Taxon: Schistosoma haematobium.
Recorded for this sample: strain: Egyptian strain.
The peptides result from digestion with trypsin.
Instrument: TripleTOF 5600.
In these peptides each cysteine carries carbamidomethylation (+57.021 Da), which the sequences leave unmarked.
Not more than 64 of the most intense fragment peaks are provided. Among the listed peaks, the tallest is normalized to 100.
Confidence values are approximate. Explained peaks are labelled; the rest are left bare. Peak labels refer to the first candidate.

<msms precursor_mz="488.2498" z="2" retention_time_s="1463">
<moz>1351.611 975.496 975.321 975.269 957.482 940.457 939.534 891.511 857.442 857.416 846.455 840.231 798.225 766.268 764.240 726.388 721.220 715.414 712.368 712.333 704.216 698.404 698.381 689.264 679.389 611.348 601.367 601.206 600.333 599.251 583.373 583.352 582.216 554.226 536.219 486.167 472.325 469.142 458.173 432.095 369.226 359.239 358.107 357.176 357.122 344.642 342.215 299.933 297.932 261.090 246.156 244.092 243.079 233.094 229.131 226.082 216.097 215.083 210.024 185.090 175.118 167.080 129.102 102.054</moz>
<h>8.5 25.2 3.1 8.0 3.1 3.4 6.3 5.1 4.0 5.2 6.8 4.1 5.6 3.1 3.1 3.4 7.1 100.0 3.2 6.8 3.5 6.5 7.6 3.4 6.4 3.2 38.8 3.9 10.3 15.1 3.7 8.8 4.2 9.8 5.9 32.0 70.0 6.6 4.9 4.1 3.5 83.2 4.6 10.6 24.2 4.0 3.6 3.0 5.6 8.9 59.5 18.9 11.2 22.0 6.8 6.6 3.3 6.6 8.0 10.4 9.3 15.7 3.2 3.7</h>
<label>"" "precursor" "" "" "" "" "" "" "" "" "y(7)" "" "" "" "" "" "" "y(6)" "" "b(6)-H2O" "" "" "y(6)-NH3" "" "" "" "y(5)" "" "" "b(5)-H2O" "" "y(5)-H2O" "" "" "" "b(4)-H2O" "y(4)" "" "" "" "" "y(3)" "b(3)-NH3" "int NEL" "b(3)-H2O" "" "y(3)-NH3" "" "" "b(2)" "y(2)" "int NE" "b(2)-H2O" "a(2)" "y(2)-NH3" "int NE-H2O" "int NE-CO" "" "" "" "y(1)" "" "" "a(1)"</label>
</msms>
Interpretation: EMNELIAR
Probability correct: 99%
Other possibilities: nothing close
PTMs: none
Elemental formula: C40H70N12O14S
Observed mass: 974.485 Da
Order taken from the database: none